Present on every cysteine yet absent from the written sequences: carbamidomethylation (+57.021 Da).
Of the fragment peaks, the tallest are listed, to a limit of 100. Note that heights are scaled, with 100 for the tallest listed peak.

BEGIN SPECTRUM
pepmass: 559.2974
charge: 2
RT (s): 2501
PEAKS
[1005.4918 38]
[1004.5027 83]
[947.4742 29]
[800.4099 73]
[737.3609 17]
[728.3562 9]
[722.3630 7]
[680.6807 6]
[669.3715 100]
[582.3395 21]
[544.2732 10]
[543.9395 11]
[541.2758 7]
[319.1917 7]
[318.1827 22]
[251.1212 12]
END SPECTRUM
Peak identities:
mz,ion
582.3395,y(4)
669.3715,y(5) +S
800.4099,y(6) +M
947.4742,y(7) +F
1004.5027,y(8) +G
318.1827,b(3) +LGF
Candidate: LGFMSFFIR - 0.99
Mods: none
Formula: C55H80N12O11S
Error: +1.1 ppm
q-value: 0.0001

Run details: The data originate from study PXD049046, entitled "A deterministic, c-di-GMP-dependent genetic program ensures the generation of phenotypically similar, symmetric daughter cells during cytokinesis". In terms of species, the sample is from Myxococcus xanthus. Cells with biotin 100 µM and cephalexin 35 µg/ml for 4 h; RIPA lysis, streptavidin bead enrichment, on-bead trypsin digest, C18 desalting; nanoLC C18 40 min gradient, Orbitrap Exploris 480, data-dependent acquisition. Recorded for this sample: material: cells; treatment: biotin 100 µM and cephalexin 35 µg/ml; time: 4 h; medium: 1% CTT liquid medium; extract: streptavidin enrichment of biotinylated proteins, on-bead tryptic digest. Cleaved with trypsin. Which instrument and fragmentation? Orbitrap Exploris 480 and HCD.